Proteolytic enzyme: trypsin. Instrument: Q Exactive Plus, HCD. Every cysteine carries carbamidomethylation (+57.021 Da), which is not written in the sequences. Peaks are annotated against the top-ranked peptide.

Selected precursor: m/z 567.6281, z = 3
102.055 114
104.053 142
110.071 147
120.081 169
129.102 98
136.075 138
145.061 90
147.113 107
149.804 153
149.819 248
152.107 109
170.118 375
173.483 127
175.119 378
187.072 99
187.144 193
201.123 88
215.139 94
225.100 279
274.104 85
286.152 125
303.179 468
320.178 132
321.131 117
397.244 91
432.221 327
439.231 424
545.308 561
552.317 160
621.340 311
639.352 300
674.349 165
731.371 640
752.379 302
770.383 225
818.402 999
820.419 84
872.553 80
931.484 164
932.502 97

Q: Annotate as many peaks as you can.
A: y_1 +R (175.119), y_2 +Q (303.179), y_3 +E (432.221), y_4 +L (545.308), y_5 +E (674.349), y_6 +G (731.371), y_7 +S (818.402), y_8 +L (931.484), b_2 +SH (225.100), b_3 +K[+86.0368] (439.231), b_4 +L (552.317), b_5 +S (639.352), b_5++ (320.178), b_6 +M (770.383), y_2-NH3 (286.152), b_5-H2O (621.340), b_6-H2O (752.379), int(SG) (145.061), int(GE) (187.072), int(LS) (201.123), int(SGE) (274.104), imm(E) (102.055), imm(M) (104.053), imm(H) (110.071)

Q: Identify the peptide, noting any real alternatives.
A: SHK[+86.0368]LSMLSGELEQR
Match probability: 0.90